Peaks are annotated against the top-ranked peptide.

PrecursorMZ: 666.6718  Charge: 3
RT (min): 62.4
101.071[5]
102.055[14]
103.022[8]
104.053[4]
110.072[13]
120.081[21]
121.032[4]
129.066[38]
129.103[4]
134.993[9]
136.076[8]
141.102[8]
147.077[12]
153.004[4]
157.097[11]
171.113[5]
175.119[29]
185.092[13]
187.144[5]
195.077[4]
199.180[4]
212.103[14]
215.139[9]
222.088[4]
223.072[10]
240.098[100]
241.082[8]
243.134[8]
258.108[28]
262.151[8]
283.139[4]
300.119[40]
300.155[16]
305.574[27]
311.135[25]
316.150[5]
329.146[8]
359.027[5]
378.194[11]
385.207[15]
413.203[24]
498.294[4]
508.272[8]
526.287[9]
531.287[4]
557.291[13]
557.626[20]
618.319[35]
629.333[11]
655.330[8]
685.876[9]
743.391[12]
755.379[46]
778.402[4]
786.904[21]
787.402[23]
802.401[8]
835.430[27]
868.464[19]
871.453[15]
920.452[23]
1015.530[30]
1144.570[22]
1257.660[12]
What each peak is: y1+ 175.119, y4+ 531.287, y5+ 618.319, y6+ 755.379, y6++ 378.194, y7+ 868.464, y8+ 1015.530, y8++ 508.272, y9+ 1144.570, y10+ 1257.660, y10++ 629.333, y11++ 685.876, y12++ 743.391, y13++ 786.904, y14++ 835.430, y14+++ 557.291, b2+ 258.108, b3+ 329.146, b2-H2O+ 240.098, b2-NH3+ 241.082, b3-H2O+ 311.135, a1+ 102.055, int PS-CO 157.097, int PS 185.092, int LE-CO 215.139, int LE 243.134, int PSD 300.119, int SDL 316.150, int PSDL 413.203, int PSDLL 526.287, int PSDLLE 655.330, Imm-Q 101.071, Imm-H 110.072, Imm-F 120.081, y14+++ isotope 557.626, y13++ isotope 787.402
Best candidate: EQAPSDLLEFLHSQIDR
Estimated confidence: 99%
Lower-ranked matches: nothing close
Mods: none
Formula: C87H136N24O30
Error: +4.1 ppm
Cleavages seen: 13 of 16
Taxon: Mus musculus
Precursor neutral mass: 1996.994 Da

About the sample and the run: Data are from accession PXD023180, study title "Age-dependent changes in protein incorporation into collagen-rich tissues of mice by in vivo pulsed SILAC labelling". The material is from Mus musculus. Sample conditions: treatment: pulsed SILAC heavy lysine diet. The protease here was trypsin. Fragmented using HCD.